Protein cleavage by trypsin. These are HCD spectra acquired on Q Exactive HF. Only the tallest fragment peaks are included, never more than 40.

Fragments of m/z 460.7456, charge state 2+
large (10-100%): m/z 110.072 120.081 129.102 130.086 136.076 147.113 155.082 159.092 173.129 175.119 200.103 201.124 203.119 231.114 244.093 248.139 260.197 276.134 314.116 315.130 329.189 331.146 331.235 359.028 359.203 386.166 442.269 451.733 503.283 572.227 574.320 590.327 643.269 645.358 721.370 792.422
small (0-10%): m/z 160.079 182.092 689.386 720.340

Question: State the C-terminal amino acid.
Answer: Lysine, symbol K.

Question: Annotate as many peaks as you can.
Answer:
y1: 147.113
y2: 260.197
y5: 503.283
y6: 574.320
y7: 645.358
y8: 792.422
b2: 276.134
y1-H2O: 129.102
y1-NH3: 130.086
a2: 248.139
int(AAG): 200.103
int(GAD): 244.093
int(AGAD): 315.130
imm(F): 120.081

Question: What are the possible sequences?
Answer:
* (cam)-AFAAGADIK (0.85)
* other (0.15)

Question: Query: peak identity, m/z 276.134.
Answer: m/z 276.134 is assigned as b2, that is, the first 2 residues (AF), charge 1+.

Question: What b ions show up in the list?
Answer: b2.

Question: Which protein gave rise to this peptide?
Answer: Probable enoyl-CoA hydratase, mitochondrial (GEV33_011823, A0A8J6HAW5), residues 417 to 425.

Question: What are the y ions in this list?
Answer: y1, y2, y5, y6, y7 and y8.